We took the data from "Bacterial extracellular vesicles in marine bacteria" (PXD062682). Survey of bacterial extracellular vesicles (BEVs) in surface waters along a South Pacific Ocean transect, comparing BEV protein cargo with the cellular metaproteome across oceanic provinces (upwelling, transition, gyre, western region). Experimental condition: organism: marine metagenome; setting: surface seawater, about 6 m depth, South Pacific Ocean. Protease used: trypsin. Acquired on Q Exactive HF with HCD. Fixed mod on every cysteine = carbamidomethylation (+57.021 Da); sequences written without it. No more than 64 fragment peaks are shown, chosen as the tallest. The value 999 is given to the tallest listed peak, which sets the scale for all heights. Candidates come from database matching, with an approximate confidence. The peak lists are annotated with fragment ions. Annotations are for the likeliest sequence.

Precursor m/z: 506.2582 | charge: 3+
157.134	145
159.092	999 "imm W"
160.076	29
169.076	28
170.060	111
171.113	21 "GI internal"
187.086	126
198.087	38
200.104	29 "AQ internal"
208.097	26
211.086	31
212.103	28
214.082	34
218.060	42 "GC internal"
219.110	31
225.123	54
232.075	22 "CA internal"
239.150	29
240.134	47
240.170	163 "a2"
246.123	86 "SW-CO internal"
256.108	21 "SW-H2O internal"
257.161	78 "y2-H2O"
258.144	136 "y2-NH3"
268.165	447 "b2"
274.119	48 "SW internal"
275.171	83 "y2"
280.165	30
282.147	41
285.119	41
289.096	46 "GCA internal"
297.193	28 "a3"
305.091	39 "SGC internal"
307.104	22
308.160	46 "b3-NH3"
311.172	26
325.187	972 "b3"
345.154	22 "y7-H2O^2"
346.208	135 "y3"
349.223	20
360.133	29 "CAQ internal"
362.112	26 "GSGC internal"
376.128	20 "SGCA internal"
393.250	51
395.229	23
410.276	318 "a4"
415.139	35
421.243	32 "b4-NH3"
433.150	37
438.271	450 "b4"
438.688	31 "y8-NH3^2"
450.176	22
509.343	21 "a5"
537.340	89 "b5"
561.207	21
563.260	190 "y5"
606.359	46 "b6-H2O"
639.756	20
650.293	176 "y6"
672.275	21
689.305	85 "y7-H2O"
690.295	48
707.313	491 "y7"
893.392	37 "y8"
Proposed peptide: [Delta:H(2)C(2)]-LQGIVSWGSGCAQK (good)
Precursor error: +1.6 ppm
Matched intensity: 82%
Bond coverage: 10 of 13
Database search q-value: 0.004
Precursor neutral mass: 1515.753 Da